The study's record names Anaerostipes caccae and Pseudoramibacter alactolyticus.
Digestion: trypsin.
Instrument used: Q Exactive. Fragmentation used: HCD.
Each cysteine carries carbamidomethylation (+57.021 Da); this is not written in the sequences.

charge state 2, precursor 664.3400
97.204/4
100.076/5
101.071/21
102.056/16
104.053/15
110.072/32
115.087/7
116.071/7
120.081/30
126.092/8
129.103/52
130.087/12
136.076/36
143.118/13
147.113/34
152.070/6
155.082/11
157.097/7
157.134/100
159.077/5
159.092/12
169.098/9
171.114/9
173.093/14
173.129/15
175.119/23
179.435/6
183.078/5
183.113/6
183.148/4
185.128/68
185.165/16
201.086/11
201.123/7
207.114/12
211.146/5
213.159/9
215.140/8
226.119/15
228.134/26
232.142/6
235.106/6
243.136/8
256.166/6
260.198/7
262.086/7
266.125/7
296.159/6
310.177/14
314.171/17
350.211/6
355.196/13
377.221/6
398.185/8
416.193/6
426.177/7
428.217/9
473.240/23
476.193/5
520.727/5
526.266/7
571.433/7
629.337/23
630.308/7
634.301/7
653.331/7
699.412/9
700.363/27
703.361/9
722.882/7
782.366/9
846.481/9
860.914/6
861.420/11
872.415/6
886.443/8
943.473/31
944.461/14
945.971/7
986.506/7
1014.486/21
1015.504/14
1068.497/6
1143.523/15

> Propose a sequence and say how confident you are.
ALEAGWAGVYYK (highly likely, 95%) / ALEAGWGGIYYK (less likely, 5%)

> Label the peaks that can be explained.
157.134 [a2], 185.128 [b2], 129.103 [y1-H2O], 136.076 [imm(Y)], 147.113 [y1], 943.473 [y8], 700.363 [y6], 228.134 [AGV internal], 473.240 [y3], 629.337 [y5], 1014.486 [y9], 314.171 [b3], 102.056 [imm(E)], 310.177 [y2], 130.087 [y1-NH3], 159.092 [imm(W)], 886.443 [y7], 296.159 [b3-H2O]

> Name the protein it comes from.
Dihydroorotate dehydrogenase B (NAD(+)), catalytic subunit (ANACAC_02954, B0MHJ2, Anaerostipes caccae), residues 50 to 61.

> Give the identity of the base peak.
It is a2 at m/z 157.134: the first 2 residues (AL), charge 1+, minus CO.

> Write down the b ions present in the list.
b2 and b3.